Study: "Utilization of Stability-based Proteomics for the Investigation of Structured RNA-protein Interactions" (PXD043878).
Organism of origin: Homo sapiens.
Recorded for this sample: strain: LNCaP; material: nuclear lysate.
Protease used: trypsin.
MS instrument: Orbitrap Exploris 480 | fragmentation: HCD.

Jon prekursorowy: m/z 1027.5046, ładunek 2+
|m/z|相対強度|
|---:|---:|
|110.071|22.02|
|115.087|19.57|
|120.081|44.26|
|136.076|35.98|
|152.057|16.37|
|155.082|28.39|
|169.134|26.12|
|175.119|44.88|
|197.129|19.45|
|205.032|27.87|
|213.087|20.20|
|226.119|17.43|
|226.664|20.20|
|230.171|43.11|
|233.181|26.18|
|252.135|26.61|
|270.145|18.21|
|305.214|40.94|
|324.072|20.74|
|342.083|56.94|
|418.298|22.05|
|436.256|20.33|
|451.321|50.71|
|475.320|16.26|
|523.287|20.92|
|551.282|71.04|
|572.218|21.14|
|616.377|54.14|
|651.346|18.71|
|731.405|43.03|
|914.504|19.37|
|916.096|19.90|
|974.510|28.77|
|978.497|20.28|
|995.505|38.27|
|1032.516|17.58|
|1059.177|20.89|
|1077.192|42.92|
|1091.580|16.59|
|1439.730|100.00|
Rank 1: (tmtpro)-MDPM(ox)NIWDDIITNR (confidence 90%)
Molecular formula: C82[13C]7H141N21[15N]2O28S2
Theoretical neutral mass: 2052.9933 Da
Error: +0.6 ppm
Backbone bonds with an ion: 6 of 13
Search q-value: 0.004
Protein match: DNA-dependent protein kinase catalytic subunit (PRKDC, P78527)
Location: 3173-3186
Neutral mass: 2052.995 Da
Order not shown by the fragments: P3-I6, W7-D8, I10-N13
Fragment matches:
175.119	y1
305.214	cleaved tag
436.256	b1
523.287	a2
551.282	b2
616.377	y5
731.405	y6
995.505	precursor-64^2
1032.516	y8
1439.730	y12-64